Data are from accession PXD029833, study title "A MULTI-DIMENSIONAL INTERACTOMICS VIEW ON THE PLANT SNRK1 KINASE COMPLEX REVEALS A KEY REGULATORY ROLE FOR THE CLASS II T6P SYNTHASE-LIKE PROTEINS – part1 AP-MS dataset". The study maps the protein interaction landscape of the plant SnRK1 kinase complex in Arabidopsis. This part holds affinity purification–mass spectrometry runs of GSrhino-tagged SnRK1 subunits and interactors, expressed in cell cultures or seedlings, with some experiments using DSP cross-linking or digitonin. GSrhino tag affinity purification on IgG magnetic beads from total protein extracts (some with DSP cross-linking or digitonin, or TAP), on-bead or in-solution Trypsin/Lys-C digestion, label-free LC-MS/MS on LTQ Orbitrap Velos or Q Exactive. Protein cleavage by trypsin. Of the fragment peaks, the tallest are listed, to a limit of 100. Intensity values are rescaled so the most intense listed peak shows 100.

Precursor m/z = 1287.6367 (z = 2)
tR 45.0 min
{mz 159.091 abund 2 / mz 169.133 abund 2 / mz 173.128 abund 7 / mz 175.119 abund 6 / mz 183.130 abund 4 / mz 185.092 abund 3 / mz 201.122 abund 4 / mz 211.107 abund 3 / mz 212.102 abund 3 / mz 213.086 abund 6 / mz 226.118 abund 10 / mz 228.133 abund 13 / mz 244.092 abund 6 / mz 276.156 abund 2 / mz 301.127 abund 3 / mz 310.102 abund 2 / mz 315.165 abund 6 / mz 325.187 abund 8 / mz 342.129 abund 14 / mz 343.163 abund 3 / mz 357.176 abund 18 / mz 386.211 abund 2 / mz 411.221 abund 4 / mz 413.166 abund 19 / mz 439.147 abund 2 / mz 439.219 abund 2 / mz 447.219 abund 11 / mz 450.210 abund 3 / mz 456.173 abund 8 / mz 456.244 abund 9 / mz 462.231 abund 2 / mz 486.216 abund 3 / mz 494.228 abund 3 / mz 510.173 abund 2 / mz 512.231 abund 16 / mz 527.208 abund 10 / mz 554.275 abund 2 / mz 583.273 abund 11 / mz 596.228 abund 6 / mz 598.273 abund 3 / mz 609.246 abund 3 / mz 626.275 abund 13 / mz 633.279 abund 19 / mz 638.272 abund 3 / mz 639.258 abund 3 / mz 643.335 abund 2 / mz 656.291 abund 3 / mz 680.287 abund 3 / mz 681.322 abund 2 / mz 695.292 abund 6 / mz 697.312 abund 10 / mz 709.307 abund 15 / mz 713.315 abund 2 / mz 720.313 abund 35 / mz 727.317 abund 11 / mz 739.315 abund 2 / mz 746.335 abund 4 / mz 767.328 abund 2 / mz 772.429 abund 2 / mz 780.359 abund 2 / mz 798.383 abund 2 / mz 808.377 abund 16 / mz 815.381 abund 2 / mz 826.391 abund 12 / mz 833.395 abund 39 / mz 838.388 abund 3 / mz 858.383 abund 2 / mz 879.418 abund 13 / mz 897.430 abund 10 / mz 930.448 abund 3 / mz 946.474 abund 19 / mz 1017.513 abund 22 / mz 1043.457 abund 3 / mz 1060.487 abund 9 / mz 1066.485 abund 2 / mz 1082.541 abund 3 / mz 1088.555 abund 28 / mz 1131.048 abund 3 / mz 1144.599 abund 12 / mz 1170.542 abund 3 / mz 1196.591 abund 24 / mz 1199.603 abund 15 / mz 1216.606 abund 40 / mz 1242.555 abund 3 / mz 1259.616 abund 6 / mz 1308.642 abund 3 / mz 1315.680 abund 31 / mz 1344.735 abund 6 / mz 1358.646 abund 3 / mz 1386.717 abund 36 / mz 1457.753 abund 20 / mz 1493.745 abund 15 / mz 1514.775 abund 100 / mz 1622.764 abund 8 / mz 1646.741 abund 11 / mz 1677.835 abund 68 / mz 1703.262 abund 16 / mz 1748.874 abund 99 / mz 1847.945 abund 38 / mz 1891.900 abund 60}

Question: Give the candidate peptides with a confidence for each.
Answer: SINPDEAVAYGAAVQAAILSGEGNEK
Confidence: high

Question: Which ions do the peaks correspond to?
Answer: 173.128 is a2, 185.092 is internal PD-CO, 201.122 is b2, 212.102 is internal NP, 213.086 is internal PD, 228.133 is internal IN, 244.092 is internal NE, 276.156 is y2, 315.165 is b3, 325.187 is internal INP, 342.129 is internal PDE, 413.166 is internal PDEA, 447.219 is y4, 456.173 is internal NPDE, 512.231 is internal PDEAV, 583.273 is internal PDEAVA, 633.279 is y6, 638.272 is b6-H2O, 639.258 is b6-NH3, 656.291 is b6, 709.307 is b7-H2O, 720.313 is y7, 727.317 is b7, 808.377 is b8-H2O, 815.381 is y8-H2O, 826.391 is b8, 833.395 is y8, 879.418 is b9-H2O, 897.430 is b9, 946.474 is y9, 1017.513 is y10, 1043.457 is b10-NH3, 1060.487 is b10, 1088.555 is y11, 1170.542 is b12-H2O, 1199.603 is y12-NH3, 1216.606 is y12, 1242.555 is b13-NH3, 1315.680 is y13, 1358.646 is b14, 1386.717 is y14, 1457.753 is y15, 1514.775 is y16, 1677.835 is y17, 1748.874 is y18, 1847.945 is y19

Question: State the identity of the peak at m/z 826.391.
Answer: m/z 826.391 represents b8, namely the first 8 residues (SINPDEAV), charge 1+.

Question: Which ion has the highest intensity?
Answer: m/z 1514.775 is due to y16, that is, the last 16 residues (GAAVQAAILSGEGNEK), charge 1+.